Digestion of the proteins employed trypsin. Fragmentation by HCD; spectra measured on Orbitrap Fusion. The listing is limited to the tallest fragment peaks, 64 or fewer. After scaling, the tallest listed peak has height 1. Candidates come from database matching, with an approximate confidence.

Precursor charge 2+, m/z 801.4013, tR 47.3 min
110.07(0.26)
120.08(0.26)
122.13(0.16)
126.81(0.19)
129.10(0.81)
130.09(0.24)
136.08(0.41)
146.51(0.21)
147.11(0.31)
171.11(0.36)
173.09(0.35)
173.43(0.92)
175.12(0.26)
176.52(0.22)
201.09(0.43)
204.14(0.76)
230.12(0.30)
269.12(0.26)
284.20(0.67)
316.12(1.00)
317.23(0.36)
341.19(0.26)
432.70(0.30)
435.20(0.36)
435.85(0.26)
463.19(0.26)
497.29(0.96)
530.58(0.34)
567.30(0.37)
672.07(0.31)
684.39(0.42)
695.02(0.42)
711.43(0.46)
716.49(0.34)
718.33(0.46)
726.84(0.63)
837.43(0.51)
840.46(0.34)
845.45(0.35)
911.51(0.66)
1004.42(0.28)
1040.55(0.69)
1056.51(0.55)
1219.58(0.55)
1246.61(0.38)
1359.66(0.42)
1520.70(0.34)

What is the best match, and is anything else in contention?
- AEDFVEAEGSHIIGK - 99%

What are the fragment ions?
imm(H) = 110.07, imm(F) = 120.08, y1-18 = 129.10, y1-17 = 130.09, y1 = 147.11, a2 = 173.09, b2 = 201.09, y2 = 204.14, internal-IIG = 284.20, b3 = 316.12, y3 = 317.23, b4 = 463.19, y7 = 711.43, y8 = 840.46, y9 = 911.51, y10 = 1040.55

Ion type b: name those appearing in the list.
b2, b3 and b4.

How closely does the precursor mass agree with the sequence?
Theoretical m/z = 801.3939, thus error = +9.2 ppm.

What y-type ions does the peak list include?
y1, y2, y3, y7, y8, y9 and y10.